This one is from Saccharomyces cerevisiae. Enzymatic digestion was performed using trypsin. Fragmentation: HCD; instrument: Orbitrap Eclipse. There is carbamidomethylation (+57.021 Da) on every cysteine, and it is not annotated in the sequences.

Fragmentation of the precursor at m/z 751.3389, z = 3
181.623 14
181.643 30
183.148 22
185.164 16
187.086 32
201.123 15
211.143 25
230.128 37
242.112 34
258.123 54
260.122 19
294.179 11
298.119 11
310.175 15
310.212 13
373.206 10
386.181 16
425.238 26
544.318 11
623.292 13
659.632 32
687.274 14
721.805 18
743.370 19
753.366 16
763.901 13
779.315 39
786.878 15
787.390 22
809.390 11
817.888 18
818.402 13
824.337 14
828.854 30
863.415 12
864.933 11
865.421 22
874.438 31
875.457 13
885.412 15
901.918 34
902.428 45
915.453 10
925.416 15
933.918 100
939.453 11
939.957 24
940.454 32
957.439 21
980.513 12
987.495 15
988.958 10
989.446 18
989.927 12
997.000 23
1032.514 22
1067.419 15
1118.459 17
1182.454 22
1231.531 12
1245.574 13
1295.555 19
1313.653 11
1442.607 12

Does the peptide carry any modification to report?
Yes, record oxidation on M17.

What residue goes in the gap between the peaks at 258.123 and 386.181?
The two peaks differ by 128.058; this matches glutamine (Q), residue mass 128.059.

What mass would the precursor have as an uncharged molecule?
The value is 2250.995 Da, the product of (m/z − 1.00728) and 3.

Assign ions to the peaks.
230.128,a2
258.123,b2
310.212,internal PLV
386.181,b3
425.238,internal PLVD
687.274,y5
721.805,y11 2+
779.315,y12 2+
824.337,y6
828.854,y13 2+
901.918,y15-CH4SO 2+
902.428,y15-CH4SO 2+ iso1
925.416,y15-NH3 2+
933.918,y15 2+
940.454,b8-NH3
988.958,y16-H2O 2+
989.446,y16-NH3 2+
1067.419,y8
1182.454,y9
1231.531,y10-CH4SO
1442.607,y11

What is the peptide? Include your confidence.
AWQPLVDFIDDQHDSYM(ox)R (99%)